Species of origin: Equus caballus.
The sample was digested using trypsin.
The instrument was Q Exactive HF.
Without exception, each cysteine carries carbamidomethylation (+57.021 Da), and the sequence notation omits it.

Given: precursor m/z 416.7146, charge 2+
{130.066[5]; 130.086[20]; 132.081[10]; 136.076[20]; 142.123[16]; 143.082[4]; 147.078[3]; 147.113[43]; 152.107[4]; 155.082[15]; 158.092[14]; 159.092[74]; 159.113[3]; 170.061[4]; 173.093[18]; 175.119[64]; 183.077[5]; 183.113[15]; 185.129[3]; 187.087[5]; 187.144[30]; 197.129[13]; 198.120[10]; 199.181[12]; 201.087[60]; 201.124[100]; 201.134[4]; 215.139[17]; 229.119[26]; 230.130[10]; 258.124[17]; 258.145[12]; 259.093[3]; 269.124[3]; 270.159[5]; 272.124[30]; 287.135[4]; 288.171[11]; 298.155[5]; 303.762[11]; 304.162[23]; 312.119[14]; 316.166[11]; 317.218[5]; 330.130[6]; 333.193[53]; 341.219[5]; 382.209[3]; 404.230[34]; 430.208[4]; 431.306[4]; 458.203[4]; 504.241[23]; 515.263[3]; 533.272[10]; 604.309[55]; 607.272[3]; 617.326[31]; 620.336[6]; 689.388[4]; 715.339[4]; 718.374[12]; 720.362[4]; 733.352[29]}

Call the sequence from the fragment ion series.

A neutral mass of 831.415 Da follows from the precursor at m/z 416.7146 with charge 2+.

y ladder, starting at 19.018 for water plus a proton, read from the C-terminus:
y1 147.113: +128.095 = K
y2 333.193: +186.080 = W
y3 404.230: +71.037 = A
y4 533.272: +129.042 = E
y5 604.309: +71.037 = A
y6 733.352: +129.043 = E
End of the y ladder to MH+: 99.07 = V

So the match is VEAEAWK, and its mass works out to 831.413 Da.

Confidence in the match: very strong
Assigned peaks: y(1)-NH3 130.086 | y(1) 147.113 | Imm-W 159.092 | int. EA-CO 173.093 | int. EA-H2O 183.077 | int. EA 201.087 | a(2) 201.124 | b(2) 229.119 | int. AW-CO 230.130 | int. AW 258.124 | int. AEA 272.124 | int. EAE-H2O 312.119 | y(2)-NH3 316.166 | int. EAE 330.130 | y(2) 333.193 | y(3) 404.230 | int. AEAW 458.203 | y(4)-H2O 515.263 | y(4) 533.272 | y(5) 604.309 | y(6)-H2O 715.339 | y(6) 733.352